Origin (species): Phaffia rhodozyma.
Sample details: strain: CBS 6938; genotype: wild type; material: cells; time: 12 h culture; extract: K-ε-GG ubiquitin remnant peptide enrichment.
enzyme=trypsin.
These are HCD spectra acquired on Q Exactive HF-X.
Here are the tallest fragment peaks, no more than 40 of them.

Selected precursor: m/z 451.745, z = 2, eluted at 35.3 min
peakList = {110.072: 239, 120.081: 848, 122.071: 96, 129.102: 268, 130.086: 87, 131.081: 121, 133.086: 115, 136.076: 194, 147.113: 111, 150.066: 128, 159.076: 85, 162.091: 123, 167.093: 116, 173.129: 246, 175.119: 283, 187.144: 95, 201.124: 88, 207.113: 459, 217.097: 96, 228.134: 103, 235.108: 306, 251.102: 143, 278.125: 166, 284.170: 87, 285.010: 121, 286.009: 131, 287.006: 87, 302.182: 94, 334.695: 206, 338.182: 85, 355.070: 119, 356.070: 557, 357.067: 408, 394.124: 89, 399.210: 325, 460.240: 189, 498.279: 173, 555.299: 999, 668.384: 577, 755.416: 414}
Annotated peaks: y1 = 175.119, y3 = 399.210, y4 = 498.279, y5 = 555.299, y6 = 668.384, y6^2 = 334.695, y7 = 755.416, b2 = 235.108, b2-H2O = 217.097, a2 = 207.113, internal SL-CO = 173.129, internal SL = 201.124, immonium H = 110.072, immonium F = 120.081
Candidate: FSLGVSHR (confidence 99%)
Modified residues: none
Formula: C40H63N13O11
Share of listed intensity explained: 57%
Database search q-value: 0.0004
Protein: Pre-mRNA-processing protein 45 (A0A0F7SJZ5)
Location: 523-530